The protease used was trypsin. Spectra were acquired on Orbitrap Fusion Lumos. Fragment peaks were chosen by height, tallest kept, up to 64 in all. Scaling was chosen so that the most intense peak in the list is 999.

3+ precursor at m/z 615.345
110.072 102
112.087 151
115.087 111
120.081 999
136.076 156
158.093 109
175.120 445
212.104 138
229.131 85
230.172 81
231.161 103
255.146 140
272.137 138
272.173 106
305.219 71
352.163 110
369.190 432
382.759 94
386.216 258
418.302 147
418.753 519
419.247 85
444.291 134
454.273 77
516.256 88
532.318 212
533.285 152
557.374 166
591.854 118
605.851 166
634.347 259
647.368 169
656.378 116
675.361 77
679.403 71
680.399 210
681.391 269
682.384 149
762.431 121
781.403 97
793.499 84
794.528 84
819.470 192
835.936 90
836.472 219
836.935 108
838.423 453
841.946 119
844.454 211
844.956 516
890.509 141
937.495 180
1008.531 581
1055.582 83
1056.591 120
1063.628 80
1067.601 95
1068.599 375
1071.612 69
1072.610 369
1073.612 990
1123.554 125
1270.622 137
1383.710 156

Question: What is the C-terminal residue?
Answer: R, arginine.

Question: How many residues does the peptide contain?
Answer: It contains 13 residues.

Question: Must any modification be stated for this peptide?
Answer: Yes, this peptide has a TMTpro tag on the N-terminus.

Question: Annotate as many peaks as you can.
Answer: 112.087 -> R-NH3 immonium; 120.081 -> F immonium; 158.093 -> y1-NH3; 175.120 -> y1; 212.104 -> int(PN); 231.161 -> b1(2+); 272.137 -> y2-NH3; 369.190 -> y3-NH3; 386.216 -> y3; 418.753 -> b4(2+); 454.273 -> b5(2+); 516.256 -> y4-NH3; 532.318 -> b7(2+); 533.285 -> y4; 557.374 -> b2-NH3; 605.851 -> b8(2+); 647.368 -> b9-H2O(2+); 656.378 -> b9(2+); 781.403 -> y6; 819.470 -> b4-NH3; 838.423 -> y7; 890.509 -> b5-NH3; 937.495 -> y8; 1008.531 -> y9; 1063.628 -> b7; 1123.554 -> y10; 1270.622 -> y11; 1383.710 -> y12

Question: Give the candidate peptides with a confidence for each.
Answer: [+304.2071]-RIFDAVGFTFPNR (99%)

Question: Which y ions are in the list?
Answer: y1, y3, y4, y6, y7, y8, y9, y10, y11 and y12.

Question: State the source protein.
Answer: Neurochondrin (Ncdn, Q9Z0E0), residues 75 to 87.

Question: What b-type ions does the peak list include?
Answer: b1, b4, b5, b7, b8 and b9.

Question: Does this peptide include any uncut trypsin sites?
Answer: The chain stayed uncut after R1, which makes 1.